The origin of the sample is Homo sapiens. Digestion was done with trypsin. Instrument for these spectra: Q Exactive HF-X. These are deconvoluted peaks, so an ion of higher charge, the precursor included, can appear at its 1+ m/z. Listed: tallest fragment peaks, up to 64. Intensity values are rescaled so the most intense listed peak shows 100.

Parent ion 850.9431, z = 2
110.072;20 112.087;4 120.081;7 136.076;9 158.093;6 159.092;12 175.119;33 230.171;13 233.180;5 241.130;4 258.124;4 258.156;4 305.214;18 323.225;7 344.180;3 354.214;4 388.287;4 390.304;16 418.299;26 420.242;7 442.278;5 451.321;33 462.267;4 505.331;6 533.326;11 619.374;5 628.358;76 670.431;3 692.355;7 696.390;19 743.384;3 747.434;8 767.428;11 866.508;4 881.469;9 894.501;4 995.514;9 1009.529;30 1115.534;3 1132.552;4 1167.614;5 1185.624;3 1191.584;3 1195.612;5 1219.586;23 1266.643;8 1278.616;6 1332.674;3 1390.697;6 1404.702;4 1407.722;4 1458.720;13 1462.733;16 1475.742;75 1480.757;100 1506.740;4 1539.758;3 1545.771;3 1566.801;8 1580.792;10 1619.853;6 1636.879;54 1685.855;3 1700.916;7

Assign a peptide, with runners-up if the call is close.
{"[TMTpro]-ISNQFDWALM[Oxidation]R": 0.99}

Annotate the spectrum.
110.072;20 [?] 112.087;4 [R-NH3 immonium] 120.081;7 [F immonium] 136.076;9 [?] 158.093;6 [y1-NH3+] 159.092;12 [W immonium] 175.119;33 [y1+] 230.171;13 [?] 233.180;5 [?] 241.130;4 [?] 258.124;4 [?] 258.156;4 [y2-CH4SO+] 305.214;18 [intact tag] 323.225;7 [?] 344.180;3 [?] 354.214;4 [?] 388.287;4 [?] 390.304;16 [a1+] 418.299;26 [b1+] 420.242;7 [?] 442.278;5 [y4-CH4SO+] 451.321;33 [?] 462.267;4 [?] 505.331;6 [b2+] 533.326;11 [?] 619.374;5 [b3+] 628.358;76 [y5-CH4SO+] 670.431;3 [?] 692.355;7 [y5+] 696.390;19 [?] 743.384;3 [y6-CH4SO+] 747.434;8 [b4+] 767.428;11 [?] 866.508;4 [a5+] 881.469;9 [?] 894.501;4 [b5+] 995.514;9 [?] 1009.529;30 [b6+] 1115.534;3 [?] 1132.552;4 [y9-CH4SO+] 1167.614;5 [a7+] 1185.624;3 [?] 1191.584;3 [?] 1195.612;5 [b7+] 1219.586;23 [y10-CH4SO+] 1266.643;8 [b8+] 1278.616;6 [?] 1332.674;3 [?] 1390.697;6 [?] 1404.702;4 [?] 1407.722;4 [?] 1458.720;13 [?] 1462.733;16 [?] 1475.742;75 [?] 1480.757;100 [?] 1506.740;4 [?] 1539.758;3 [?] 1545.771;3 [?] 1566.801;8 [?] 1580.792;10 [?] 1619.853;6 [?] 1636.879;54 [?] 1685.855;3 [?] 1700.916;7 [?]

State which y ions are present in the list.
y1 and y5.

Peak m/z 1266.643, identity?
m/z 1266.643 represents b8+, namely the first 8 residues (ISNQFDWA), charge 1+.

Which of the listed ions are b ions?
b1, b2, b3, b4, b5, b6, b7 and b8.